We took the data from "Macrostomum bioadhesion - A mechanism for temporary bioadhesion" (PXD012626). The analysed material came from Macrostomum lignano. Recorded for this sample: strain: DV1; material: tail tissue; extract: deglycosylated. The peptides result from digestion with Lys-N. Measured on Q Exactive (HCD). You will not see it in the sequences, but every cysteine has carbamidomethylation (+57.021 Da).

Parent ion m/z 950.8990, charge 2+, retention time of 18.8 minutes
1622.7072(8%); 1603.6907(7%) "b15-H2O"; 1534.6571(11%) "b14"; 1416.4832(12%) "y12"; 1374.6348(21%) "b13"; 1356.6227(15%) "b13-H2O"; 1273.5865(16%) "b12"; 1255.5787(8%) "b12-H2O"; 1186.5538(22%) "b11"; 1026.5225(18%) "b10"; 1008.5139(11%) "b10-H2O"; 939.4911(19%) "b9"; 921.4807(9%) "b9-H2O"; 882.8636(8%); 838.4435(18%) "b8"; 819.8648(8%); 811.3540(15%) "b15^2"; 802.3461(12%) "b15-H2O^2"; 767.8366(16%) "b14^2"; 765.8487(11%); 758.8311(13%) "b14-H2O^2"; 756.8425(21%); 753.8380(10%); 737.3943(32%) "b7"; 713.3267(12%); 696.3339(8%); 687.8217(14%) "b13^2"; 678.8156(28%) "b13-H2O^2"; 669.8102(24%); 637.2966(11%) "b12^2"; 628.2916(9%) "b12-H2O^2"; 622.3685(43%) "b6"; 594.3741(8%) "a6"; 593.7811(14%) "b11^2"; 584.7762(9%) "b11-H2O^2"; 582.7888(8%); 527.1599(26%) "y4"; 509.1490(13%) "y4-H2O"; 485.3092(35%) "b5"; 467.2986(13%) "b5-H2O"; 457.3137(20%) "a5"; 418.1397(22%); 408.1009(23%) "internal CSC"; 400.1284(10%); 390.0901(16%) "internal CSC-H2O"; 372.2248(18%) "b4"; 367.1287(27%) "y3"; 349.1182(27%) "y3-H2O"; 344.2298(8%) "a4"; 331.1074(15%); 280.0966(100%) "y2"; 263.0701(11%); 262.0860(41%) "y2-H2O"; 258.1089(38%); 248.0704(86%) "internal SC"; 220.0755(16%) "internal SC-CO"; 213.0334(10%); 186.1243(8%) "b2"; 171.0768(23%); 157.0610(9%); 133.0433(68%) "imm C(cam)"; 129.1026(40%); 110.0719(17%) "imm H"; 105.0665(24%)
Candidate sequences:
  KGSVIHN(+0.98)TTSCSTCSCT (99%)
Molecular formula: C72H121N23O31S3
Calculated monoisotopic mass: 1899.7761 Da
Matched intensity: 75%
Backbone bonds with an ion: 13 of 16
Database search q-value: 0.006
Observed mass: 1899.783 Da
Residues whose order the peaks leave open: K1-G2, S3-V4, C16-T17